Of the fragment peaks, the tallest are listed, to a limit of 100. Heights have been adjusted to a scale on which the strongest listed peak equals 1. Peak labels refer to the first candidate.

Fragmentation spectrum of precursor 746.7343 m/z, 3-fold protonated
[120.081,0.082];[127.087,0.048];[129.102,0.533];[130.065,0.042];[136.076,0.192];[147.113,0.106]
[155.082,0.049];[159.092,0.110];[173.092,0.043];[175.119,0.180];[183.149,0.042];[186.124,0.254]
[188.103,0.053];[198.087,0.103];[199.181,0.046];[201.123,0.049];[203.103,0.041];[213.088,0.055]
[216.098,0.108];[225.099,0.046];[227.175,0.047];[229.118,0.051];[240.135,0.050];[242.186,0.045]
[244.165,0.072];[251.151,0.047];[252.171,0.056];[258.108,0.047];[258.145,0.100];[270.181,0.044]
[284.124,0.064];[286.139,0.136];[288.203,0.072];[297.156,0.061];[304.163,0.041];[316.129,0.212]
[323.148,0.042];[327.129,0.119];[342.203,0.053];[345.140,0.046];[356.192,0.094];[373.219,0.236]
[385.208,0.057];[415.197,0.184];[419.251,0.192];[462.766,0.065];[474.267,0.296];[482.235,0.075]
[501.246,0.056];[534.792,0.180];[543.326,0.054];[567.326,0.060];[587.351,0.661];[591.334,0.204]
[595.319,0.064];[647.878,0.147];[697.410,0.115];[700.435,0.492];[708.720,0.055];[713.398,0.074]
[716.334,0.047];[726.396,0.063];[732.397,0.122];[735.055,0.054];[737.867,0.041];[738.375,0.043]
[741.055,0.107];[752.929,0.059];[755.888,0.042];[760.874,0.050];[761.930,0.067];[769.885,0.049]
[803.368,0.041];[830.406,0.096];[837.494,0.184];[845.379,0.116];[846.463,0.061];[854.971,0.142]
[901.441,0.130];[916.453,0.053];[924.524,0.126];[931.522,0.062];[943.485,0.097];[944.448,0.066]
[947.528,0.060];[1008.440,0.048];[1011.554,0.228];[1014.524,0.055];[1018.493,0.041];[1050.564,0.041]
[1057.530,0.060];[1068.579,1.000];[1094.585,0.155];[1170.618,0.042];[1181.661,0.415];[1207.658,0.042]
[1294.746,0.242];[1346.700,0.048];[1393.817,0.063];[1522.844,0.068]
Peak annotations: {"y1 +R": 175.119, "y3 +PT": 373.219, "y4 +T": 474.267, "y5 +L": 587.351, "y6 +I": 700.435, "y7 +H": 837.494, "y7²⁺": 419.251, "y8 +S": 924.524, "y8²⁺": 462.766, "y9 +S": 1011.554, "y10 +G": 1068.579, "y10²⁺": 534.792, "y11 +I": 1181.661, "y11²⁺": 591.334, "y12 +L": 1294.746, "y12²⁺": 647.878, "y13 +V": 1393.817, "y13²⁺": 697.410, "y14 +E": 1522.844, "y14²⁺": 761.930, "y15²⁺ +W": 854.971, "y17²⁺ +GK": 947.528, "y19³⁺ +TE": 708.720, "b2 +[+43.0058]-AT": 216.098, "b3 +E": 345.140, "b6 +GKW": 716.334, "b7 +E": 845.379, "b8 +V": 944.448, "b9 +L": 1057.530, "b10 +I": 1170.618, "b14²⁺": 769.885, "y3-NH3": 356.192, "y10-H2O": 1050.564, "y14-H2O²⁺": 752.929, "y15-NH3²⁺": 846.463, "b2-H2O": 198.087, "b3-H2O": 327.129, "b14-H2O²⁺": 760.874, "a2": 188.103, "a8": 916.453, "prec-NH3³⁺": 741.055, "internal GK": 186.124, "internal LI-CO": 199.181, "internal EV-CO": 201.123, "internal SH": 225.099, "internal LI": 227.175, "internal EV": 229.118, "internal IGS-H2O": 240.135, "internal HI": 251.151, "internal IGS": 258.145, "internal WE": 316.129, "internal EVL": 342.203, "internal WEV": 415.197, "internal EGKW": 501.246, "immonium W": 159.092}
Top hit: [+43.0058]-ATEGKWEVLIGSSHILTPTR (high)
Modified residues: carbamylation on the N-terminus
Theoretical neutral mass: 2237.1804 Da
Mass error: +0.3 ppm
Backbone bonds with an ion: 17 of 19
Source protein: Syntaxin-binding protein 2 (STXBP2, Q15833)
Location: 556-575
Protein's organism: Homo sapiens
Neutral mass: 2237.181 Da

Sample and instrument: Species of origin: Homo sapiens. Sample details: clinical group: histologically normal; time: adult; material: natural killer cells; extract: basic reversed-phase peptide fractionation; method: basic reversed-phase fractionation, LTQ Orbitrap Elite; fraction: 27. For digestion, trypsin was used. Fragmentation was done with HCD.